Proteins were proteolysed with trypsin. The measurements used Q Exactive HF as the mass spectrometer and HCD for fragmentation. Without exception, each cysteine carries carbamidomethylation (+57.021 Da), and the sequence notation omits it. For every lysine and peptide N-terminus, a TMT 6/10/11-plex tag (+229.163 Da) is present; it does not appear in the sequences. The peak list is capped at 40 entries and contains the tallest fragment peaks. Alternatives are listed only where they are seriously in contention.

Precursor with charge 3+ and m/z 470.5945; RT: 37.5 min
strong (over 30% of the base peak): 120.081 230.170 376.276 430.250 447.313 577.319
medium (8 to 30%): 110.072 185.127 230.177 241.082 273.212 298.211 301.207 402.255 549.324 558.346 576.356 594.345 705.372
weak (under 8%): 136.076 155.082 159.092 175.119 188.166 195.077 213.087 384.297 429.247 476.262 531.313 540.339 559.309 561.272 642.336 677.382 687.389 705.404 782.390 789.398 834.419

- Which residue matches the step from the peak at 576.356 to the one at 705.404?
  Spacing 129.048 -> glutamate (E), residue mass 129.043.

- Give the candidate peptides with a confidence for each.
  AEFQEEAK, firm

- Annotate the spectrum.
  - 120.08: imm. F
- 230.17: cleaved tag
- 273.21: a1+
- 301.21: b1+
- 376.28: y1+
- 402.26: a2+
- 430.25: b2+
- 447.31: y2+
- 549.32: a3+
- 558.35: y3-H2O+
- 559.31: b3-H2O+
- 576.36: y3+
- 577.32: b3+
- 677.38: a4+
- 687.39: y4-H2O+
- 705.37: b4+
- 705.40: y4+
- 834.42: b5+

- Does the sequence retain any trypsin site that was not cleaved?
  It has none.

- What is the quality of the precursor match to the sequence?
  Compared with the calculated m/z (470.5941), the error amounts to +0.9 ppm.

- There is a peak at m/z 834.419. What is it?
  The signal at m/z 834.419 corresponds to b5+, namely the first 5 residues (AEFQE), charge 1+.

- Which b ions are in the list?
  b1, b2, b3, b4 and b5.